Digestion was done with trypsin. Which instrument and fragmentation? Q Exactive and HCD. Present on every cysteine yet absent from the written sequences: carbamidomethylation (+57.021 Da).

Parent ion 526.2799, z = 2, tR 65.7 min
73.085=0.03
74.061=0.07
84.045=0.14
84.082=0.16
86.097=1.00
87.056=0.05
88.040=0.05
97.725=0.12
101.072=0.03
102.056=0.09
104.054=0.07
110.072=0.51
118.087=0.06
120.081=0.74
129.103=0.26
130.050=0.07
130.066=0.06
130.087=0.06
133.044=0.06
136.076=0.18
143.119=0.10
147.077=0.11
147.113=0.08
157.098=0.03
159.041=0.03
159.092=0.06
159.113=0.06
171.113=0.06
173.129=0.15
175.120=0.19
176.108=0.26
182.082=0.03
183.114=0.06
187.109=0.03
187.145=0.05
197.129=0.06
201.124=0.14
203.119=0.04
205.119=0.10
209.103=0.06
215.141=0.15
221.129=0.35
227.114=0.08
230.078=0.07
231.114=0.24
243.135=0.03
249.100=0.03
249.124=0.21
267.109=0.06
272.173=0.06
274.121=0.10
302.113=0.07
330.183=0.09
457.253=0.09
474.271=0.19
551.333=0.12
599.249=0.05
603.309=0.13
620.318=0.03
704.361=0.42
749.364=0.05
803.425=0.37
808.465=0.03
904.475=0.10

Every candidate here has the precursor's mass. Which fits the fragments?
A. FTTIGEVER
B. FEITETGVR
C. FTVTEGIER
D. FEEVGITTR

Answer: C, FTVTEGIER.

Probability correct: 99%
Peak identities: 74.06 = T immonium, 84.05 = E-H2O immonium, 86.10 = L/I immonium, 102.06 = E immonium, 120.08 = F immonium, 143.12 = GI-CO internal, 171.11 = GI internal, 173.13 = TV-CO internal, 175.12 = y1, 183.11 = TV-H2O internal, 201.12 = TV internal, 215.14 = IE-CO internal, 221.13 = a2, 231.11 = b2-H2O, 243.14 = IE internal, 249.12 = b2, 330.18 = b3-H2O, 474.27 = y4, 603.31 = y5, 704.36 = y6, 803.43 = y7, 904.48 = y8